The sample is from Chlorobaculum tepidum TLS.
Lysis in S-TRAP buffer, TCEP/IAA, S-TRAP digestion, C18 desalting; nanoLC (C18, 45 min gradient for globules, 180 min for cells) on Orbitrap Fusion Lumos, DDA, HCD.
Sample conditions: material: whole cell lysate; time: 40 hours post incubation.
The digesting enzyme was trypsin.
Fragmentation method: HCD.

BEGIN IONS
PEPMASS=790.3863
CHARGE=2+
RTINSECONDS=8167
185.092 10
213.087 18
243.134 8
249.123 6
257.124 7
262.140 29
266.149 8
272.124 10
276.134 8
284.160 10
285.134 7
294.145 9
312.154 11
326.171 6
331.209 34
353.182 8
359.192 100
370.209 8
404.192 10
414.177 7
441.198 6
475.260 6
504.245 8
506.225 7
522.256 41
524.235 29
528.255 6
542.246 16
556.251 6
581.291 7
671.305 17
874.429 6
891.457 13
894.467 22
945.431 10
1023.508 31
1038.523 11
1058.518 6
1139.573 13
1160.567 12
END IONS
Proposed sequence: (-17.03)-QSIETFQQLYPDK [very strong, 99%]
Matched intensity: 71%; Backbone bonds with an ion: 8 of 12; Protein's organism: Chlorobaculum tepidum; Stretches of unproven order: Q1-I3, D12-K13
Peak annotations:
m/z 185.092: internal PD-CO
m/z 213.087: internal PD
m/z 243.134: internal IE
m/z 249.123: internal TF
m/z 257.124: internal QQ
m/z 262.140: y2
m/z 276.134: internal FQ
m/z 284.160: a3
m/z 294.145: b3-H2O
m/z 312.154: b3
m/z 359.192: y3
m/z 370.209: internal QQL
m/z 404.192: internal FQQ
m/z 441.198: b4
m/z 504.245: y4-H2O
m/z 506.225: internal ETFQ
m/z 522.256: y4
m/z 524.235: b5-H2O
m/z 542.246: b5
m/z 671.305: b6-H2O
m/z 874.429: y7-NH3
m/z 891.457: y7
m/z 945.431: b8
m/z 1038.523: y8
m/z 1058.518: b9
m/z 1139.573: y9